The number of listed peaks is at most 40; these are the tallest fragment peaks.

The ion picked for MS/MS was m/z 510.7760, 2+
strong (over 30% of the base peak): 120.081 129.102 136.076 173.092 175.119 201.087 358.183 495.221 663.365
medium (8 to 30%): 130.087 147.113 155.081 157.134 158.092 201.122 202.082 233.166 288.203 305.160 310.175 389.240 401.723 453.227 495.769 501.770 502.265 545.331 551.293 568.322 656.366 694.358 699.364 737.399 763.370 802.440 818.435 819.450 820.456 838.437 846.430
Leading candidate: SNRPIMFR [95%]
Modified residues: none
Intensity explained: 50%
Cleavages seen: 5 of 7
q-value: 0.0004
Protein match: Ras GTPase-activating protein-binding protein 1 (G3BP1, Q13283)
Residues: 396-403
Precursor neutral mass: 1019.537 Da
Order taken from the database: S1-N2, P4-I5
Fragment matches: immonium F (120.081) | y1-NH3 (158.092) | y1 (175.119) | b2 (202.082) | y2-NH3 (305.160) | b3 (358.183) | y6-NH3++ (401.723) | y3 (453.227) | precursor-H2O++ (501.770) | precursor-NH3++ (502.265) | b5-NH3 (551.293) | b5 (568.322) | y5 (663.365) | b6 (699.364) | y6-NH3 (802.440) | a7 (818.435) | b7 (846.430)

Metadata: The sample was sourced from Homo sapiens. Conditions of this sample: strain: HBMEC (human brain microvascular endothelial cells). Digestion protease: trypsin. Peptides were fragmented with HCD and the spectra were recorded on Q Exactive HF.